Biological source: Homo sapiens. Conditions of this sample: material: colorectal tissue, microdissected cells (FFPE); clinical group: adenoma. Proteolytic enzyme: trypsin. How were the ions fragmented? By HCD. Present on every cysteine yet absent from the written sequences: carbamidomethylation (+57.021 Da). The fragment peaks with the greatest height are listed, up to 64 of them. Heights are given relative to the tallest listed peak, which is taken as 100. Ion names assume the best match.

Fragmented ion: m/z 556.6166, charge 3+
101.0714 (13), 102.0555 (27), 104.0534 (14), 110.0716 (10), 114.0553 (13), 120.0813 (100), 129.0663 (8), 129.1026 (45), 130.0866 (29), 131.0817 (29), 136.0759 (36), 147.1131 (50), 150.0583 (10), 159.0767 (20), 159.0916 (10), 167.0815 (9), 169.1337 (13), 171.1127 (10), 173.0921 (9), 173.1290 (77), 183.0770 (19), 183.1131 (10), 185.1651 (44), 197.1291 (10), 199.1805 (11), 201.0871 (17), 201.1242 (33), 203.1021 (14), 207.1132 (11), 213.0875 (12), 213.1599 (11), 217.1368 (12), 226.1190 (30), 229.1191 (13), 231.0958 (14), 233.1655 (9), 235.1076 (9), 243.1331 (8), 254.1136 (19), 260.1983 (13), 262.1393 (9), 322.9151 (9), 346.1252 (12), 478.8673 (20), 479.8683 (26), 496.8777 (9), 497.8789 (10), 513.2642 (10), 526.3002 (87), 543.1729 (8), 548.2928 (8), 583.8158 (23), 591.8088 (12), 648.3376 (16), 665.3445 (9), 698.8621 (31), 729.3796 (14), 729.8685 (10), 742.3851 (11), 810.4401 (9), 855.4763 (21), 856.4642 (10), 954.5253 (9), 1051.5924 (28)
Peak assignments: {"y1 +K": 147.11, "y5": 742.39, "y6 +L": 855.48, "y8 +PV": 1051.59, "y8++": 526.30, "y9++ +D": 583.82, "y10++ +E": 648.34, "y11++ +T": 698.86, "b1 +[Acetyl]-A": 114.06, "b2 +S": 201.09, "y1-H2O": 129.10, "y1-NH3": 130.09, "b2-H2O": 183.08, "b3-H2O": 254.11, "a2": 173.09, "internal-SA-CO": 131.08, "internal-SA": 159.08, "internal-PV-CO": 169.13, "internal-VL-CO": 185.17, "internal-PV": 197.13, "internal-TE-CO": 203.10, "internal-DP": 213.09, "internal-VL": 213.16, "internal-TE": 231.10, "internal-LE": 243.13, "internal-TED": 346.13, "immonium E": 102.06, "immonium F": 120.08, "immonium Y": 136.08}
Ranking:
1) [Acetyl]-ASATEDPVLERYFK: 0.99
Formula: C75H114N18O25
Monoisotopic mass: 1666.8203 Da
Mass error: +4.6 ppm
Protein's organism: Homo sapiens
Measured neutral mass: 1666.828 Da
Order taken from the database: P7-V8, E10-F13